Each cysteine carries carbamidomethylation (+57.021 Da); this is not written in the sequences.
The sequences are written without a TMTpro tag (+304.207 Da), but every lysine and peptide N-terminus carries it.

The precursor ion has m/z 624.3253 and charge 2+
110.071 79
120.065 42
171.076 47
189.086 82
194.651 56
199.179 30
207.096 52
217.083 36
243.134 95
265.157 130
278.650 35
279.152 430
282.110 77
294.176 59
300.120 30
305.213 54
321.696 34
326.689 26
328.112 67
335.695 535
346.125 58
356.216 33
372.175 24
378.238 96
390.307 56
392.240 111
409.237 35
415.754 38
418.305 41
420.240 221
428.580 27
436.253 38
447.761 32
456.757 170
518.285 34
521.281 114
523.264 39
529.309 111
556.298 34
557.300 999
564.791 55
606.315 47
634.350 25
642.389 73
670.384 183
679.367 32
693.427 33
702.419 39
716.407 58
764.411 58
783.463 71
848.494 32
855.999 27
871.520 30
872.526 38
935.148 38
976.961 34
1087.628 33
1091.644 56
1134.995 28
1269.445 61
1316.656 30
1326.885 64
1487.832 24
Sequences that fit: {"DHLLEEST": "99%"}
PTMs: only the fixed ones; Elemental formula: C47[13C]7H87N11[15N]2O20; Theoretical neutral mass: 1246.6366 Da; Mass error: -0.4 ppm; Matched intensity: 50%; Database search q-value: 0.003; Cleavage: one end was not made by the enzyme; Order taken from the database: none
Annotation: {"110.071": "imm H", "120.065": "y1", "189.086": "y2-H2O", "207.096": "y2", "217.083": "int. ES", "243.134": "int. LE", "305.213": "cleaved tag", "328.112": "int. EES-H2O", "346.125": "int. EES", "356.216": "int. LLE", "372.175": "int. LEE", "392.240": "b4++", "420.240": "b1", "456.757": "b5++", "521.281": "b6++", "529.309": "a2", "557.300": "b2", "564.791": "b7++", "642.389": "a3", "670.384": "b3", "783.463": "b4"}

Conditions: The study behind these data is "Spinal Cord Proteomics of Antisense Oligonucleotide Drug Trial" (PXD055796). The sample analysed here came from Homo sapiens. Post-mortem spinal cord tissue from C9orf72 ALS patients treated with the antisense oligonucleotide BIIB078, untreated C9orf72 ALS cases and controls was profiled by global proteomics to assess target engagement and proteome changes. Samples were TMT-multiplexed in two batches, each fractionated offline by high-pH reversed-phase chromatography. Experimental condition: run type: fraction series; material: spinal cord tissue; extract: high-pH reversed-phase peptide fraction; fraction: 23. Digested with trypsin. The spectra come from Orbitrap Astral, and fragmentation was by HCD.